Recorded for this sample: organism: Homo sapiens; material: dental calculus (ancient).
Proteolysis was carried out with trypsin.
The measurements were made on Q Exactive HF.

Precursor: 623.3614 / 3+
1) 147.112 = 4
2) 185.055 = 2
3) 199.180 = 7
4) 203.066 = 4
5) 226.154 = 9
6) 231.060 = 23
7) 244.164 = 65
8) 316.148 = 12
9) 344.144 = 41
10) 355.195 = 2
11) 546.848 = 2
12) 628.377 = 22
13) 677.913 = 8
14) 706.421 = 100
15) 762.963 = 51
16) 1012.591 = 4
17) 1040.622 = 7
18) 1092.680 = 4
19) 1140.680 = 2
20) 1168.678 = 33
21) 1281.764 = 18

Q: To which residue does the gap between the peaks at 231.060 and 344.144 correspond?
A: The spacing comes out at 113.084. That corresponds to leucine or isoleucine (L/I), residue mass 113.084.

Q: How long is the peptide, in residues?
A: The peptide has 17 residues.

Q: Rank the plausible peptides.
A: {"DDIIGVYAGLRPLLQPK": "99%"}

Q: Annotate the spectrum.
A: y1 (147.11) | a2 (203.07) | y2-H2O (226.15) | b2 (231.06) | y2 (244.16) | a3 (316.15) | b3 (344.14) | y3-NH3 (355.20) | y10²⁺ (546.85) | y11²⁺ (628.38) | y12²⁺ (677.91) | y13²⁺ (706.42) | y14²⁺ (762.96) | y10 (1092.68)

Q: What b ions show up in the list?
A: b2 and b3.

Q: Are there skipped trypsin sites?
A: None were missed.

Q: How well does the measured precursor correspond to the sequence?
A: Expected m/z 623.3595; deviation +3.0 ppm.